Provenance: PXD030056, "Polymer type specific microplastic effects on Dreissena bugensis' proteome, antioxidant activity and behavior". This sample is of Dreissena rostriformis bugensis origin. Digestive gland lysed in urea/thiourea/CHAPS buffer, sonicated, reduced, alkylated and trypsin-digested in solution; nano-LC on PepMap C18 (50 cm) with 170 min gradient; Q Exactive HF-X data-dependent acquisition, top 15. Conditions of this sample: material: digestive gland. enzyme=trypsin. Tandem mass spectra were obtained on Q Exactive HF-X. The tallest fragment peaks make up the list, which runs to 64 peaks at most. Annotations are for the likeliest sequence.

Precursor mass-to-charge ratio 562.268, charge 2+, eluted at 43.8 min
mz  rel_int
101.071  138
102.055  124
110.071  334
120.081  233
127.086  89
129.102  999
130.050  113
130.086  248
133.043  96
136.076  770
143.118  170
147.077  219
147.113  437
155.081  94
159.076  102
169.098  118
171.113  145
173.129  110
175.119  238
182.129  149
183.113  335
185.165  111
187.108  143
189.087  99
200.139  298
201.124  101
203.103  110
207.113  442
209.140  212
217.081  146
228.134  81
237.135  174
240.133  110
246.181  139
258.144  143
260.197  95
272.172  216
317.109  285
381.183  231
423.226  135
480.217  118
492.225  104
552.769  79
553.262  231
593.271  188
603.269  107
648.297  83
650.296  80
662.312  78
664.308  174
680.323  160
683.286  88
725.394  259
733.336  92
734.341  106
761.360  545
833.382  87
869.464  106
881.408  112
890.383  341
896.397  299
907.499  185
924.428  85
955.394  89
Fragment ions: 101.07: a1 | 102.06: E immonium | 120.08: F immonium | 129.10: y1-H2O | 130.09: y1-NH3 | 147.11: y1 | 200.14: a2 | 228.13: b2 | 258.14: y2-H2O | 423.23: y3 | 553.26: prec-H2O++ | 662.31: y5-H2O | 680.32: y5 | 896.40: y7
Sequence: QVSEEQFEK
Conf.: good
Backbone bonds with an ion: 4 of 8 | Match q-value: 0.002 | Precursor neutral mass: 1122.521 Da